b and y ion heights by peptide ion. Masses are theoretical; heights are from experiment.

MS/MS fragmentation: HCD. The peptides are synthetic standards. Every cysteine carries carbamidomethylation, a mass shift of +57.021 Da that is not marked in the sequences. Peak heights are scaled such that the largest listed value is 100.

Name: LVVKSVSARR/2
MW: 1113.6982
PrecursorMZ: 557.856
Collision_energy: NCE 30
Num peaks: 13
175.119 83 y1+
213.160 51 b2+
312.228 6 b3+
402.246 34 y7++
451.780 100 y8++
489.289 13 y4+
501.314 25 y9++
527.355 7 b5+
588.358 10 y5+
675.390 40 y6+
803.485 20 y7+
902.553 16 y8+
940.594 48 b9+

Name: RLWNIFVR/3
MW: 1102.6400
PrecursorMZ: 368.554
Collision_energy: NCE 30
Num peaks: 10
175.119 42 y1+
228.640 5 b3++
270.192 34 b2+
274.187 54 y2+
421.256 100 y3+
456.272 21 b3+
534.340 14 y4+
570.315 78 b4+
648.383 2 y5+
683.399 4 b5+

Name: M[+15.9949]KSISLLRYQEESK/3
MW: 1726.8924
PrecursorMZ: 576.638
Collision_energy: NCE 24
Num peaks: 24
147.113 6 y1+
234.145 40 y2+
276.138 17 b2+
363.170 4 b3+
363.187 3 y3+
392.180 2 y6++
470.230 1 y7++
473.281 2 b8++
476.254 2 b4+
492.230 1 y4+
526.772 2 y8++
563.286 1 b5+
583.314 4 y9++
618.842 3 b10++
626.830 18 y10++
676.370 2 b6+
683.363 30 b11++
683.372 30 y11++
726.888 100 y12++
747.885 52 b12++
783.352 1 y6+
790.936 10 y13++
791.401 9 b13++
945.555 1 b8+

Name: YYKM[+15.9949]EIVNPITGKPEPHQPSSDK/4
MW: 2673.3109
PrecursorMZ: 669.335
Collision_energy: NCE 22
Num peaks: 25
299.147 11 y8+++
448.217 93 y8++
472.233 24 b7++
529.255 54 b8++
533.257 18 y5+
539.946 62 y15+++
561.265 15 y10++
577.781 23 b9++
577.960 53 y16+++
610.983 28 y17+++
634.323 18 b10++
653.823 26 y12++
672.008 11 b17+++
684.847 13 b11++
704.347 97 y13++
714.694 20 b18+++
760.889 15 y14++
783.402 14 y21+++
809.415 100 y15++
837.756 10 y22+++
844.391 15 b6+
866.437 41 y16++
890.453 37 b15++
943.459 20 b7+
1057.502 23 b8+

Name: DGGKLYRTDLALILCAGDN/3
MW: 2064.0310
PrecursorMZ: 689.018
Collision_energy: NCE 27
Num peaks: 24
133.061 53 y1+
173.056 2 b2+
230.077 6 b3+
248.088 19 y2+
305.109 14 y3+
376.146 21 y4+
471.256 2 b5+
503.751 3 b9++
536.177 19 y5+
560.293 5 b10++
595.812 25 b11++
649.261 14 y6+
652.354 100 b12++
708.896 92 b13++
762.345 2 y7+
765.438 38 b14++
845.453 18 b15++
854.440 2 y15++
880.972 9 b16++
909.483 7 b17++
966.996 22 b18++
1190.616 2 b11+
1303.700 5 b12+
1416.785 4 b13+

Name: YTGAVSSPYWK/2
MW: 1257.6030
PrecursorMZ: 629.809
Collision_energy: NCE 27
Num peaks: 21
147.113 5 y1+
265.118 31 b2+
322.140 10 b3+
333.192 8 y2+
393.177 16 b4+
433.724 2 y7++
492.245 6 b5+
496.255 2 y3+
497.753 1 y9++
548.277 3 y10++
579.277 1 b6+
593.308 21 y4+
666.309 1 b7+
680.340 15 y5+
767.372 63 y6+
866.441 40 y7+
926.425 1 b9+
937.478 11 y8+
994.499 100 y9+
1095.547 20 y10+
1112.505 1 b10+

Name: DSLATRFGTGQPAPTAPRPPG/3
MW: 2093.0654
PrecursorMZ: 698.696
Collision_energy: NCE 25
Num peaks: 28
173.092 3 y2+
203.066 3 b2+
270.145 3 y3+
316.150 4 b3+
387.187 5 b4+
396.722 62 y8++
432.240 1 y9++
480.767 30 y10++
523.299 15 y5+
544.796 2 y11++
567.781 19 b11++
594.336 6 y6+
616.307 17 b12++
644.336 5 b6+
651.826 16 b13++
652.341 7 y14++
695.383 4 y7+
791.405 3 b7+
792.436 100 y8+
854.450 5 y17++
863.473 5 y9+
889.968 7 y18++
949.474 3 b9+
960.526 21 y10+
1006.495 3 b10+
1134.554 32 b11+
1302.644 7 b13+
1303.675 5 y14+

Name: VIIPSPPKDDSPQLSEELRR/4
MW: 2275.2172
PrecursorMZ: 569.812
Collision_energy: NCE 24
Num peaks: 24
175.119 1 y1+
213.160 40 b2+
222.656 1 y3++
287.177 1 y4++
326.244 7 b3+
376.544 1 y9+++
423.297 1 b4+
524.937 1 y13+++
557.288 1 y14+++
564.312 1 y9++
589.639 38 y15+++
607.828 3 y10++
618.650 8 y16+++
651.001 100 y17+++
665.341 1 y11++
688.695 94 y18+++
722.855 1 y12++
726.390 7 y19+++
786.902 1 y13++
835.429 3 y14++
883.955 3 y15++
927.471 2 y16++
975.998 1 y17++
1374.726 1 b13+